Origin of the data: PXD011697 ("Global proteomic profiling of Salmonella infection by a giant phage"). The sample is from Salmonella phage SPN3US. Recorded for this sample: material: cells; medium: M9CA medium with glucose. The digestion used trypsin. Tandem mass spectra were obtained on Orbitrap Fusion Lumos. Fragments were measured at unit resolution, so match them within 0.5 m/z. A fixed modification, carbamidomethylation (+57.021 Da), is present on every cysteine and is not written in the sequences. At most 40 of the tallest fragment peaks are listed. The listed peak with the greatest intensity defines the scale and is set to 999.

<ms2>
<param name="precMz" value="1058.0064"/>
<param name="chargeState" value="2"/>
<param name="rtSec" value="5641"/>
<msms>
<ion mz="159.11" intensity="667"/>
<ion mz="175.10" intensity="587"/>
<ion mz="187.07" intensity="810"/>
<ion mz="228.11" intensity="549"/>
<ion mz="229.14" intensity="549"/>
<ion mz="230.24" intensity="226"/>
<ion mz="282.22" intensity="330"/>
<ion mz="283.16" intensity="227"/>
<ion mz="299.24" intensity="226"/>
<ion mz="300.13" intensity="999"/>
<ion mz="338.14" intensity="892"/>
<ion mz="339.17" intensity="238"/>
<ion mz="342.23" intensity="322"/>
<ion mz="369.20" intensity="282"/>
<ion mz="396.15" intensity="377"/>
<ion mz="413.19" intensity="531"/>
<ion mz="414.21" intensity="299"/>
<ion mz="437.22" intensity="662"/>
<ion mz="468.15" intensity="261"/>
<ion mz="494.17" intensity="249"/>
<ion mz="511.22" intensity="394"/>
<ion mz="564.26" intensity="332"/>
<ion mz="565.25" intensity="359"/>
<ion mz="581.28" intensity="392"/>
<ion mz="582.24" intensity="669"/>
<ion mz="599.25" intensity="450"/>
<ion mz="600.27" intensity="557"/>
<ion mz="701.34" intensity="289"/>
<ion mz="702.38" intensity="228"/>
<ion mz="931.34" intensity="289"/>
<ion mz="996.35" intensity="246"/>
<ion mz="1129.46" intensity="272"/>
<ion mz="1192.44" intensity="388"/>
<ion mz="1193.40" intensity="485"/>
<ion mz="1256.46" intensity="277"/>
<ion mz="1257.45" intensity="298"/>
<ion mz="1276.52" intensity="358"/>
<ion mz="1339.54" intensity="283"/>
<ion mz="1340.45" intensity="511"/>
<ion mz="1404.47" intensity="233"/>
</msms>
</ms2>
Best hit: SVLNNALFNFM[Oxidation]M[Oxidation]TYVYR
Estimated confidence: 99%
Also possible: none
Modified residues: oxidation on M11 and oxidation on M12 | Chemical formula: C96H143N23O27S2 | Calculated monoisotopic mass: 2113.9965 Da | Share of listed intensity explained: 52% | Bond coverage: 10 of 16 | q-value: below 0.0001 | Residues the ladder does not order: S1-V2, N5-A6, L7-F8, N9-M12
Peak assignments:
175.10	y1
338.14	y2
437.22	y3
600.27	y4
701.34	y5
1256.46	y9
187.07	b2
300.13	b3
414.21	b4
599.25	b6
282.22	b3-18
396.15	b4-18
511.22	b5-17
581.28	b6-18
159.11	a2
582.24	y4-18 or b6-17